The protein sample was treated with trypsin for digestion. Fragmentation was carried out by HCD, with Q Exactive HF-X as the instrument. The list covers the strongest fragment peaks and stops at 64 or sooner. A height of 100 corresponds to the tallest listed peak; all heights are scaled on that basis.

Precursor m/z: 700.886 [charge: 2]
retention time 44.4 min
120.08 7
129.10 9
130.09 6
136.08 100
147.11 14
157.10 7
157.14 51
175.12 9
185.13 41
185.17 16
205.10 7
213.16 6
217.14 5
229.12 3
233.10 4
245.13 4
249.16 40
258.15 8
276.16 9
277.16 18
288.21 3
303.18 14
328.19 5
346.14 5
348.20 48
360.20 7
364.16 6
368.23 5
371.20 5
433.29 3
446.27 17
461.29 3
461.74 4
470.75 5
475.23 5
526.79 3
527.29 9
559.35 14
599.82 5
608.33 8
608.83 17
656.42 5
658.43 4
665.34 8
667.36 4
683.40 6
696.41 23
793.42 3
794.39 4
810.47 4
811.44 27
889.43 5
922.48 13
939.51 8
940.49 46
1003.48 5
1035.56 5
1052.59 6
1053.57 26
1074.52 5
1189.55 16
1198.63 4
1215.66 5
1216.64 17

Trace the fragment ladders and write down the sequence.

At charge 2+, a precursor m/z of 700.886 gives a neutral mass of 1399.757 Da.

y ladder as read from the C-terminus, with water plus a proton (19.018) as the base:
y1 147.11: +128.09 = K
y2 276.16: +129.05 = E
y4 446.27: +170.11 = a gap, perhaps A + V, or G + L/I
y5 559.35: +113.08 = L/I
y6 696.41: +137.06 = H
y7 811.44: +115.03 = a gap consistent with D
y8 940.49: +129.05 = E
y9 1053.57: +113.08 = L/I
y10 1216.64: +163.07 = Y
Last y ion to MH+: 184.12 = a gap, perhaps A + L/I

b series from the N-terminal end, starting value H+ (1.007):
b2 185.13: +184.12 = a gap, perhaps A + L/I
b3 348.20: +163.07 = Y
b4 461.29: +113.09 = L/I

These steps get as far as <gap 184.12>YLE<gap 115.03>HL<gap 170.11>EK, leaving the gaps open. Read L as L or I.

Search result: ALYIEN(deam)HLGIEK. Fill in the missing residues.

184.12 = AL (calculated 184.121)
115.03 = N(deam) (calculated 115.027)
170.11 = GI (calculated 170.106)
Calculated mass 1399.735 Da; observed 1399.757 Da.

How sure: 0.99
Annotated peaks: 136.08 Y immonium, 157.14 a2, 348.20 b3, 940.49 y8, 185.13 b2, 249.16 int LY-CO, 811.44 y7, 1053.57 y9, 696.41 y6, 277.16 int LY, 608.83 y10^2, 1216.64 y10, 446.27 y4, 559.35 y5, 147.11 y1, 922.48 y8-H2O, 129.10 y1-H2O, 276.16 y2, 527.29 y9^2, 258.15 y2-H2O, 130.09 y1-NH3, 1035.56 y9-H2O, 470.75 y8^2, 599.82 y10-H2O^2, 1198.63 y10-H2O, 461.74 y8-H2O^2, 433.29 a4, 461.29 b4